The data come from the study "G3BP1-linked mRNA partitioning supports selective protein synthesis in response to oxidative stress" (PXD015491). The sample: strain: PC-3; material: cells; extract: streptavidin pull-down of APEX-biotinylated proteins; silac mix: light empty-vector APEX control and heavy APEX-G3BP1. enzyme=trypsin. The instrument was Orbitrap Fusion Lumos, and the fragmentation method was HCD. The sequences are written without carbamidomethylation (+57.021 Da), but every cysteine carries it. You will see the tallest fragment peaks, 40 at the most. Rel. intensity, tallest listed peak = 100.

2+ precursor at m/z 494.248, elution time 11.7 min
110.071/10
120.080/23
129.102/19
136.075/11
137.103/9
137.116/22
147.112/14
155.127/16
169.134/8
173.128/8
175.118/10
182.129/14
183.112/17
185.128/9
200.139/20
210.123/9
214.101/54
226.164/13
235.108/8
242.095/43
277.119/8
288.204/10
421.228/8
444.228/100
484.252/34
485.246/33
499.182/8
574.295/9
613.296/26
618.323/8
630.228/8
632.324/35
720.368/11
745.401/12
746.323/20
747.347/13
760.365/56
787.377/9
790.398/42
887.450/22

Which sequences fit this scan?
QVFEGQNR[Label:13C(6)15N(4)] (confident)

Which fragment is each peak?
imm. F = 120.080, y1 = 185.128, a2 = 200.139, b2-18 = 210.123, y4 = 484.252, prec-18^2 = 485.246, y5 = 613.296, y6 = 760.365